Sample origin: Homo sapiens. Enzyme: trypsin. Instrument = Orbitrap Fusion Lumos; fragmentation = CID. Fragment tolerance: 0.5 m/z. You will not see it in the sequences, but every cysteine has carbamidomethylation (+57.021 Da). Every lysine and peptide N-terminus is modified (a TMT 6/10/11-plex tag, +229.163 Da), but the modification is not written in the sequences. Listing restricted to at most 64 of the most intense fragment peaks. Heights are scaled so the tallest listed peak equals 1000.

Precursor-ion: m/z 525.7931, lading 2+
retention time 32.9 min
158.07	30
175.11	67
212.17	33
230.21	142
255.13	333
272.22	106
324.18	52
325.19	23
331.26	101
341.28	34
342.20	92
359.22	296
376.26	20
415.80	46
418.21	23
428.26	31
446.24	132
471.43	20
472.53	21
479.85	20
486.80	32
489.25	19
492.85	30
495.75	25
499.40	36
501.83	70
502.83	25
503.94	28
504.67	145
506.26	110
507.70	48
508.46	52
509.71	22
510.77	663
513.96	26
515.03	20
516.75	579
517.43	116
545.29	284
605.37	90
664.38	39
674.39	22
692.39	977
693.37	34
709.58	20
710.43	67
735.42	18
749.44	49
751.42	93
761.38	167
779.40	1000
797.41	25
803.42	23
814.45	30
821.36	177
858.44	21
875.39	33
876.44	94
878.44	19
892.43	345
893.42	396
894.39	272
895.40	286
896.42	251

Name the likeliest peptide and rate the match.
ESVFSPR
Probability: 0.99

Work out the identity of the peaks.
{"158.07": "y1-NH3", "175.11": "y1", "255.13": "y2-NH3", "272.22": "y2", "331.26": "a1", "341.28": "y3-H2O", "342.20": "y3-NH3", "359.22": "y3 or b1", "418.21": "a2", "428.26": "b2-H2O", "446.24": "b2", "489.25": "y4-NH3", "506.26": "y4", "516.75": "precursor-H2O++", "545.29": "b3", "605.37": "y5", "664.38": "a4", "692.39": "y6", "693.37": "y6 isotope", "751.42": "a5", "761.38": "b5-H2O", "779.40": "b5", "858.44": "b6-H2O", "876.44": "b6"}